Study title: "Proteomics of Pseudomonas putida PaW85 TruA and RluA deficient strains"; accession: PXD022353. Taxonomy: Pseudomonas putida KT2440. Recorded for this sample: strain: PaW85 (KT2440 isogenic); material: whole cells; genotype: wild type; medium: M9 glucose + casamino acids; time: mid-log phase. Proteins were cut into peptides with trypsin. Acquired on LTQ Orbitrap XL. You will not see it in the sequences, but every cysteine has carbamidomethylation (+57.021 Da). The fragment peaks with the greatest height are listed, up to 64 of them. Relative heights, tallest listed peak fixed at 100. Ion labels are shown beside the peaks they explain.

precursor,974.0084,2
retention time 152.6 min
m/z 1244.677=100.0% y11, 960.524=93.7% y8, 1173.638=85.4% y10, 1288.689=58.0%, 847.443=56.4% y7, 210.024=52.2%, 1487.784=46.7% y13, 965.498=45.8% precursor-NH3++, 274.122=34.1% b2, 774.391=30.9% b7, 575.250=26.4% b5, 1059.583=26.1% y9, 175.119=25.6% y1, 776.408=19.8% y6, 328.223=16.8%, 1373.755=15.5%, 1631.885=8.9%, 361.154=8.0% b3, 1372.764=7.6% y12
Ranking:
1. LCSVDKANVLASSQLWR	0.99
Mods: only the fixed ones | Chemical formula: C84H139N25O26S | Precursor mass error: -1.1 ppm | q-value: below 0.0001 | Source protein: 3-isopropylmalate dehydrogenase (leuB, Q88LE5) | Protein positions: 187-203 | Precursor neutral mass: 1946.002 Da | Order not fixed by the main ion series: L1-C2, S12-W16